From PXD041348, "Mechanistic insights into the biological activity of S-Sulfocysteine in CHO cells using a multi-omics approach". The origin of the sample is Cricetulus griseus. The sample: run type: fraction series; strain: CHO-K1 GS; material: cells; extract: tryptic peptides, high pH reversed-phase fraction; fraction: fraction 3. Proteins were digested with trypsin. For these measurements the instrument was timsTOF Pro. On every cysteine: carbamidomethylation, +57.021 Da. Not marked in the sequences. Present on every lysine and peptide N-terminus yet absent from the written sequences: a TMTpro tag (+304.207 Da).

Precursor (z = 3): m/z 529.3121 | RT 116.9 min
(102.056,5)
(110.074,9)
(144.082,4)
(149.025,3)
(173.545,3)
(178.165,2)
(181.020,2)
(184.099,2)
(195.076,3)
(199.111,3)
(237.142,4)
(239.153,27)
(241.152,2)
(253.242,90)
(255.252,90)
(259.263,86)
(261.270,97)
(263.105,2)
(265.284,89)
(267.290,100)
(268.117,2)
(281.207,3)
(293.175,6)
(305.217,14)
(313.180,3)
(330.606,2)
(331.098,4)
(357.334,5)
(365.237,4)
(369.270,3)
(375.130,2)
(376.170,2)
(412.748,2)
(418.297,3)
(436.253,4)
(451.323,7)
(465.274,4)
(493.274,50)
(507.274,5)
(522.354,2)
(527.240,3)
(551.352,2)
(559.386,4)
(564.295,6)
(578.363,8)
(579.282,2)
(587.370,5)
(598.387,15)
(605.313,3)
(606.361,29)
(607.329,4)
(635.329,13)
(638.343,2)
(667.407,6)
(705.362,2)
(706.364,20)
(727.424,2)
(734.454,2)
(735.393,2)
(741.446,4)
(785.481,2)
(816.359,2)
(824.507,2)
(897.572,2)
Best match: MGIVGPEFK (confidence 90%)
Mods: only the fixed ones
Molecular formula: C61[13C]14H122N12[15N]4O18S
Calculated monoisotopic mass: 1584.9195 Da
Precursor mass error: -3.2 ppm
Matched intensity: 14%
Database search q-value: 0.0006
Annotation:
(102.056,5) imm E
(110.074,9) n/a
(144.082,4) n/a
(149.025,3) n/a
(173.545,3) n/a
(178.165,2) n/a
(181.020,2) n/a
(184.099,2) n/a
(195.076,3) n/a
(199.111,3) n/a
(237.142,4) n/a
(239.153,27) n/a
(241.152,2) n/a
(253.242,90) n/a
(255.252,90) n/a
(259.263,86) n/a
(261.270,97) n/a
(263.105,2) n/a
(265.284,89) n/a
(267.290,100) n/a
(268.117,2) n/a
(281.207,3) n/a
(293.175,6) n/a
(305.217,14) n/a
(313.180,3) n/a
(330.606,2) n/a
(331.098,4) n/a
(357.334,5) n/a
(365.237,4) n/a
(369.270,3) n/a
(375.130,2) n/a
(376.170,2) n/a
(412.748,2) y4^2+
(418.297,3) n/a
(436.253,4) b1
(451.323,7) y1
(465.274,4) a2
(493.274,50) b2
(507.274,5) n/a
(522.354,2) n/a
(527.240,3) n/a
(551.352,2) n/a
(559.386,4) n/a
(564.295,6) n/a
(578.363,8) a3
(579.282,2) n/a
(587.370,5) n/a
(598.387,15) y2
(605.313,3) n/a
(606.361,29) b3
(607.329,4) n/a
(635.329,13) n/a
(638.343,2) n/a
(667.407,6) n/a
(705.362,2) n/a
(706.364,20) n/a
(727.424,2) y3
(734.454,2) n/a
(735.393,2) n/a
(741.446,4) n/a
(785.481,2) n/a
(816.359,2) n/a
(824.507,2) n/a
(897.572,2) n/a